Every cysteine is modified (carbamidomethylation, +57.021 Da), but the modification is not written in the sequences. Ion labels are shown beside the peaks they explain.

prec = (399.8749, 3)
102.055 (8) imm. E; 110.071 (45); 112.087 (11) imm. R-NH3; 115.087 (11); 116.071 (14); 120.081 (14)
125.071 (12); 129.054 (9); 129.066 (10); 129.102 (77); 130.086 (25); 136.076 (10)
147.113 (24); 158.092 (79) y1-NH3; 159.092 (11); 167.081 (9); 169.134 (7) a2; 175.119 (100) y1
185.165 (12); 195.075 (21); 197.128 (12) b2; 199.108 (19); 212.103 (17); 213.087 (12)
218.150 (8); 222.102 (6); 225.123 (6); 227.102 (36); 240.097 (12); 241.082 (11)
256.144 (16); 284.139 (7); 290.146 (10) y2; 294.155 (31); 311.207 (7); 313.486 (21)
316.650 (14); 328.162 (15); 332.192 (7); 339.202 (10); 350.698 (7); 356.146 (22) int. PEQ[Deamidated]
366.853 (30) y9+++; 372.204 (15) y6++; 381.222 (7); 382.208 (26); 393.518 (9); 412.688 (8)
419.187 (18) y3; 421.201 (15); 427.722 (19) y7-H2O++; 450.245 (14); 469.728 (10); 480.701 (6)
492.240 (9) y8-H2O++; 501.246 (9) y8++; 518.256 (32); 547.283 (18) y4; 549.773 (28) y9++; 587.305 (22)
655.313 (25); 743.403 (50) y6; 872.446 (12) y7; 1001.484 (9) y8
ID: VPEQ[Deamidated]PVKEDR
Assignment confidence: 99%
PTMs: deamidation on Q4
Elemental formula: C51H84N14O19
Precursor error: -0.7 ppm
Organism: Homo sapiens
Residues the ladder does not order: P5-V6

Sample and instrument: Sample: Homo sapiens. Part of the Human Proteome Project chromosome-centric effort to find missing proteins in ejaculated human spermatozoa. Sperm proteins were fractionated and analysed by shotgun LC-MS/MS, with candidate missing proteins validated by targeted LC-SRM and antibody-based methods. Experimental condition: material: ejaculated spermatozoa. Proteolysis was carried out with trypsin. Fragmentation was carried out by HCD.